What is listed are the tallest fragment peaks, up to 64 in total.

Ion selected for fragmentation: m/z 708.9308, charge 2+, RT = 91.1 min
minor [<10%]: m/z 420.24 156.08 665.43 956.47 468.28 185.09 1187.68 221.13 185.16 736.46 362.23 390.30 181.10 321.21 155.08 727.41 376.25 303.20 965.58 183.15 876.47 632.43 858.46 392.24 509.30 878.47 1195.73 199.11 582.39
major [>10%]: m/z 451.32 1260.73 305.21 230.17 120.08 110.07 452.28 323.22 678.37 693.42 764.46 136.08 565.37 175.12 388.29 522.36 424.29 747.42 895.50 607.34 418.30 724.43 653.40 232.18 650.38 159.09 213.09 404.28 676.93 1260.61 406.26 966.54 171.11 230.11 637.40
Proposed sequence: (+304.21)-FLQAMAK(+304.21) (confident)
Modifications: a TMTpro tag on the N-terminus and a TMTpro tag on K7
Molecular formula: C53[13C]14H111N11[15N]4O15S
Monoisotopic mass: 1415.8456 Da
Backbone bonds with an ion: 6 of 6
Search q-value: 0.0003
From protein: Integrator complex subunit 8 (Ints8, Q80V86)
Organism: Mus musculus
Observed mass: 1415.847 Da
Residues the ladder does not order: none
Fragment ions: 451.32 [y1]; 522.36 [y2]; 653.40 [y3]; 724.43 [y4]; 965.58 [y6]; 452.28 [b1]; 565.37 [b2]; 693.42 [b3]; 764.46 [b4]; 895.50 [b5]; 966.54 [b6]; 878.47 [b5-NH3]; 424.29 [a1]; 665.43 [a3]; 736.46 [a4]; 120.08 [F immonium]; 305.21 [intact tag]

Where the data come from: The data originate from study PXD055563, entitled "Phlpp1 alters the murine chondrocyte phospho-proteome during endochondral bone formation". The origin of the sample is Mus musculus. Sample conditions: material: chondrocytes; extract: total protein (unenriched); fraction: 01. Digest: trypsin. The experiment used Orbitrap Fusion Lumos as its mass spectrometer.